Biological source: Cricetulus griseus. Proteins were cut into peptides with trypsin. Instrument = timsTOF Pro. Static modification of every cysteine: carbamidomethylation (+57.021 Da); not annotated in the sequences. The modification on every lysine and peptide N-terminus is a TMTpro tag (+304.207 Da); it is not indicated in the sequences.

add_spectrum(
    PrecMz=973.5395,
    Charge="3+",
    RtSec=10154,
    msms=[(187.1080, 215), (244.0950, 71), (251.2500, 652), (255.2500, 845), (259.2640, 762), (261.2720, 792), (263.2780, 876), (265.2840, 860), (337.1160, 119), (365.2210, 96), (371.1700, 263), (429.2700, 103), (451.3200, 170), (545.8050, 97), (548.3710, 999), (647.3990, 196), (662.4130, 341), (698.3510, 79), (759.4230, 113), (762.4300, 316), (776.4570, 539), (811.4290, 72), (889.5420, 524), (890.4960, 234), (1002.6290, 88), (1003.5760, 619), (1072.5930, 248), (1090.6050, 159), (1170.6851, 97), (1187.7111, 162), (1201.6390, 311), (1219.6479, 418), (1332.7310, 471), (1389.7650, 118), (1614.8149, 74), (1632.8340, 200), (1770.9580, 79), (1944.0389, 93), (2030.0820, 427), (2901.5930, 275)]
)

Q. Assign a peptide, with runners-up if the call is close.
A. QTLDQLSEIGQDVGQLLNNPK
Assignment confidence: confident, 99%

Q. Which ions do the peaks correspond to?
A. 451.32 (y1), 548.37 (y2), 662.41 (y3), 776.46 (y4), 889.54 (y5), 1002.63 (y6), 1187.71 (y8), 647.40 (b3), 762.43 (b4), 890.50 (b5), 1003.58 (b6), 1090.61 (b7), 1219.65 (b8), 1332.73 (b9), 1389.77 (b10), 1632.83 (b12), 2030.08 (b16), 759.42 (y4-NH3), 1170.69 (y8-NH3), 1072.59 (b7-H2O), 1201.64 (b8-H2O), 1614.81 (b12-H2O), 244.10 (int(DQ))

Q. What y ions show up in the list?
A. y1, y2, y3, y4, y5, y6 and y8.